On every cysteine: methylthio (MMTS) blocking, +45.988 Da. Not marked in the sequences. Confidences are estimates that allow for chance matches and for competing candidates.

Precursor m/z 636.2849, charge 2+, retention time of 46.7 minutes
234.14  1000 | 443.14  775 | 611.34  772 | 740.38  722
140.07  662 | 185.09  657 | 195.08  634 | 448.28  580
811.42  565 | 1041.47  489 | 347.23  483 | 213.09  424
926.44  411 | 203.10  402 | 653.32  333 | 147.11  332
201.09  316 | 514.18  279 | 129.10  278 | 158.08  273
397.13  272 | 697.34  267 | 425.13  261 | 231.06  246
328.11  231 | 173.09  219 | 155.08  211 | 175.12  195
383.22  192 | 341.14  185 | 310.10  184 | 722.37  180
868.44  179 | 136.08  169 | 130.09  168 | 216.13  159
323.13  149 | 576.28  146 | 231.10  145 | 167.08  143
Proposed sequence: ETDDAEYTLSK
Certainty: 99%
PTMs: none | Mass error: -1.0 ppm | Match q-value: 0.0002 | Source protein: RRM domain-containing protein (AXG93_203s1170, A0A176VK52) | Location: 180-190 | Species: Marchantia polymorpha | Measured neutral mass: 1270.555 Da | Specificity: one end was not made by the enzyme
Matched peaks: 129.10 (y1-H2O); 130.09 (y1-NH3); 136.08 (Y immonium); 147.11 (y1); 173.09 (int(AE-CO)); 201.09 (int(AE)); 203.10 (a2); 213.09 (b2-H2O); 216.13 (y2-H2O); 231.06 (int(DD)); 231.10 (b2); 234.14 (y2); 328.11 (b3-H2O); 347.23 (y3); 443.14 (b4-H2O); 448.28 (y4); 514.18 (b5-H2O); 611.34 (y5); 722.37 (y6-H2O); 740.38 (y6); 811.42 (y7); 926.44 (y8); 1041.47 (y9)

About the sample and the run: Derived from Marchantia polymorpha. The digest was prepared with trypsin. The peptide ions were fragmented by HCD; the mass spectrometer was Orbitrap Exploris 480.